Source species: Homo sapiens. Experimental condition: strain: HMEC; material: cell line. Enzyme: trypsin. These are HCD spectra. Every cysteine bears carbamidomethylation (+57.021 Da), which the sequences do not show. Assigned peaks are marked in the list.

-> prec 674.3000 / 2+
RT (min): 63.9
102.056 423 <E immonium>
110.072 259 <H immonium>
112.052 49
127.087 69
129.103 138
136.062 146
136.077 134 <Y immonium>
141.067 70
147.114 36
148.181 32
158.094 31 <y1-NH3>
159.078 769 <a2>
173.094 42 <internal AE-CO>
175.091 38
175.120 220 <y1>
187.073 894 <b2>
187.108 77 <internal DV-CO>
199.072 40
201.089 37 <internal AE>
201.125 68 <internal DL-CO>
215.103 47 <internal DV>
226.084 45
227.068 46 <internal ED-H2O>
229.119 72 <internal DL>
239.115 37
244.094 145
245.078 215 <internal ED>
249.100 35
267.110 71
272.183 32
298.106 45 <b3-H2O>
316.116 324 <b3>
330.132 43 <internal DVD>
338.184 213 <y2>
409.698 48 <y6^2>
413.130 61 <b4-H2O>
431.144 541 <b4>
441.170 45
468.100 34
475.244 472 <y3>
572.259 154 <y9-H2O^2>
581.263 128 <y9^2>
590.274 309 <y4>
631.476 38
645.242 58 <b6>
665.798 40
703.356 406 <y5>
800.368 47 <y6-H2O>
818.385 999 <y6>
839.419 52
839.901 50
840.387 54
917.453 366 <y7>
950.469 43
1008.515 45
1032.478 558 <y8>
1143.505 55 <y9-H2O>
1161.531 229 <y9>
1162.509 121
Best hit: DAEDVDLN(+0.98)HYR
Posterior probability: 0.99
Mods: deamidation on N8
Chemical formula: C56H82N16O23
Monoisotopic mass: 1346.5739 Da
Explained intensity: 85%
Protein match: Protein phosphatase 1 regulatory subunit 7 (PPP1R7, Q15435)
Observed mass: 1346.585 Da